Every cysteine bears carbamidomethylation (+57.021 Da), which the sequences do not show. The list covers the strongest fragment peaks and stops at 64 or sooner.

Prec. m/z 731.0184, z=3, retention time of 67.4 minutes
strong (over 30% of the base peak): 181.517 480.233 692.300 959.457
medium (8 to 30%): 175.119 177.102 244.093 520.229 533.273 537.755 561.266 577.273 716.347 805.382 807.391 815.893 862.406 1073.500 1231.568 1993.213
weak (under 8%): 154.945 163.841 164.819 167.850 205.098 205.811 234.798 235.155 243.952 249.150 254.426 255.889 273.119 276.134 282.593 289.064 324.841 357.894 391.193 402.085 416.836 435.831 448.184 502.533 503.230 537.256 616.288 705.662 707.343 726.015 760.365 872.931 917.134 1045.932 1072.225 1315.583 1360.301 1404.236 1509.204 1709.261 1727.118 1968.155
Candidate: GFQDLGAATVGTNPGLDWTDR
Confidence: near certain, 99%
Other possibilities: none in contention
Calculated mass: 2190.0342 Da
Mass error: -0.4 ppm
Matched intensity: 62%
Bond coverage: 13 of 20
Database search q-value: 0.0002
Source protein: ABC transporter domain-containing protein (CHLRE_14g613950v5, A0A2K3CXF3)
Position in protein: 403-423
Neutral mass: 2190.033 Da
Order taken from the database: G1-F2, Q3-D4, G6-A8, T9-V10, G11-T12, T19-D20
Peak identities: y1+ = 175.119; a2+ = 177.102; b2+ = 205.098; QD internal = 244.093; y2-NH3+ = 273.119; FQ internal = 276.134; y3+ = 391.193; b4+ = 448.184; y8++ = 480.233; a5+ = 533.273; y9++ = 537.256; y9++ iso1 = 537.755; b5+ = 561.266; y4+ = 577.273; y11++ = 616.288; y5+ = 692.300; y13-H2O++ = 707.343; y13++ = 716.347; b8+ = 760.365; y6+ = 805.382; y16++ = 815.893; y7+ = 862.406; y8+ = 959.457; y9+ = 1073.500; y11+ = 1231.568

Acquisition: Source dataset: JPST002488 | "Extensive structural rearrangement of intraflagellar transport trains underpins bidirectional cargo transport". Taxon: Chlamydomonas reinhardtii. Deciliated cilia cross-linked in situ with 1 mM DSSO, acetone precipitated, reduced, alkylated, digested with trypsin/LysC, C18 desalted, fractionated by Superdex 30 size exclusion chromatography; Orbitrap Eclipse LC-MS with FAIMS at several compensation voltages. The sample: strain: CC-4422 (dhc1b-3, mt+); genotype: dhc1b-3 temperature-sensitive dynein-2 heavy chain mutant; material: cilia; treatment: 34 °C for 10 hours, in situ DSSO cross-linking; medium: Tris-acetate-phosphate (TAP); extract: DSSO cross-linked peptides, size exclusion chromatography fraction; fraction: SEC C4. Protein digestion was performed with trypsin. Instrument | Orbitrap Eclipse.